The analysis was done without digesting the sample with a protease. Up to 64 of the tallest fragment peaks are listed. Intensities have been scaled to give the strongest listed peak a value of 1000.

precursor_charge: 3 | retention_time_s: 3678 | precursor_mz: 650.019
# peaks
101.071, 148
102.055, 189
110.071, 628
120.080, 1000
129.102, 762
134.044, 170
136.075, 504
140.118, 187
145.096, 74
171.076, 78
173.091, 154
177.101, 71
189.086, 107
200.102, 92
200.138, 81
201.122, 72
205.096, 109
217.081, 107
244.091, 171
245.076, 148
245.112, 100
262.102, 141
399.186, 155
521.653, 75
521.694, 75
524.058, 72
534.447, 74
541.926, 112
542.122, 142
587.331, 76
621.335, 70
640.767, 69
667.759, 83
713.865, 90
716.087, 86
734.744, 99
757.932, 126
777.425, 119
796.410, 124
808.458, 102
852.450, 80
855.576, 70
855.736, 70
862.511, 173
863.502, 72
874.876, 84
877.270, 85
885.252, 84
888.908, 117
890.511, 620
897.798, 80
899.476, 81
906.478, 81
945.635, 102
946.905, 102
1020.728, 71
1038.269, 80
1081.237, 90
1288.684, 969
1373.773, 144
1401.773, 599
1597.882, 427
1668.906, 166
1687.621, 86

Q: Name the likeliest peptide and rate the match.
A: SKRELYIPSVDLLTAQD
Reliability: high

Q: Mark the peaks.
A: 134.04 [y1], 262.10 [y2], 777.43 [b6], 890.51 [b7], 587.33 [b10++], 1288.68 [b11], 1401.77 [b12], 757.93 [b13++], 808.46 [b14++], 244.09 [y2-H2O], 245.08 [y2-NH3], 1597.88 [b14-H2O], 1668.91 [b15-H2O], 899.48 [b16-NH3++], 862.51 [a7], 1373.77 [a12], 399.19 [PSVD internal], 101.07 [Imm-Q], 102.06 [Imm-E], 136.08 [Imm-Y]

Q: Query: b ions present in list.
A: b6, b7, b10, b11, b12, b13 and b14.

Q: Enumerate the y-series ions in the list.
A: y1 and y2.